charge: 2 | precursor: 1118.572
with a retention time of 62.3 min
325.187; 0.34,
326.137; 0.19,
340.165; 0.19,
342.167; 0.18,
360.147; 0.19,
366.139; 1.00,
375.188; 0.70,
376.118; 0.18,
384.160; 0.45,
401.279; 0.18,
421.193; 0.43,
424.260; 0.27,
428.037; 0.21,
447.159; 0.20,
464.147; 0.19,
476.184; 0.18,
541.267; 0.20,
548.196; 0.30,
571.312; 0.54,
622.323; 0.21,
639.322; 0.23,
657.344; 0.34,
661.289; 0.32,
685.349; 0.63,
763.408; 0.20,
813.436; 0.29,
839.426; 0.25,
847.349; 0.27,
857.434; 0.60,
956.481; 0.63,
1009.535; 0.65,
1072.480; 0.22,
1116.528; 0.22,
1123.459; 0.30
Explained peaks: 375.19 -> y3, 571.31 -> y5, 685.35 -> y6, 1009.54 -> y10, 657.34 -> b6, 857.43 -> b8, 956.48 -> b9, 839.43 -> b8-H2O, 325.19 -> int. PVQ, 340.17 -> int. GANP
Best match: VVEETVAEVAEAPVGANPVQVE
Confidence: probable
Mods: none
Matched intensity: 42%
Protein: SPARC (SPARC, A0A5N4EDI4)
Species: Camelus dromedarius

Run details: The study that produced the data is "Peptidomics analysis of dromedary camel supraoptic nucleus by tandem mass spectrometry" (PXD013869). The sample was taken from Camelus dromedarius. Sample details: run type: fraction series; material: supraoptic nucleus; setting: winter; extract: aqueous 2,5-dihydroxybenzoic acid extract, C18 HPLC fraction. A protease was not used on the sample before the peptides were measured. Mass spectrometer: impact HD.